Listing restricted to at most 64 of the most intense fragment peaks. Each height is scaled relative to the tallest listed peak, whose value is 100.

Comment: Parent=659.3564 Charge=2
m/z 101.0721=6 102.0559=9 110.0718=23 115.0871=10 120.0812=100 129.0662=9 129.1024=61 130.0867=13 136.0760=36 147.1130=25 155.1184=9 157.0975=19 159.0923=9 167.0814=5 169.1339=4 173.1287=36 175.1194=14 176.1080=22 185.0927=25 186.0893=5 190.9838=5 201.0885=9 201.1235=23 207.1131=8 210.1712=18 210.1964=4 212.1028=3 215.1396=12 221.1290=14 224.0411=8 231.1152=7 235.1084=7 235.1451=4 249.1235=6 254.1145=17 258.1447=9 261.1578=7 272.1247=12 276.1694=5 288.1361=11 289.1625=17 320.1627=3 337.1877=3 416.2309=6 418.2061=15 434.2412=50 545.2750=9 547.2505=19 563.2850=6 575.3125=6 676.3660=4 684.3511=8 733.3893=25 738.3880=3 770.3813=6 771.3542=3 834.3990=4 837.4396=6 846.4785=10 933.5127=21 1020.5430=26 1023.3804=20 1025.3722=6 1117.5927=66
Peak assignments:
147.11 → y1 +K
337.19 → y2 +W(kyn)
434.24 → y3 +P
563.29 → y4 +E
676.37 → y5 +L
733.39 → y6 +G
846.48 → y7 +L
933.51 → y8 +S
1020.54 → y9 +S
1117.59 → y10 +P
201.12 → b2 +LS
129.10 → y1-H2O
130.09 → y1-NH3
320.16 → y2-NH3
416.23 → y3-H2O
545.28 → y4-H2O
173.13 → a2
254.11 → SPS-H2O internal
258.14 → SLG internal
272.12 → SPS internal
102.06 → imm E
159.09 → imm W
Possible peptides:
  LSPSSLGLEPW(kyn)K (strong)
Calculated mass: 1316.6976 Da | Share of listed intensity explained: 46% | Protein: Putative NAD(P)H nitroreductase YfkO (yfkO, O34475) | Species: Bacillus subtilis

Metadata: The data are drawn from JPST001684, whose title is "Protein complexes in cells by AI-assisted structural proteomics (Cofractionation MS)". The sample under study is from Bacillus subtilis subsp. subtilis str. 168. Recorded for this sample: strain: 168. Enzyme: trypsin. Instrument | Q Exactive.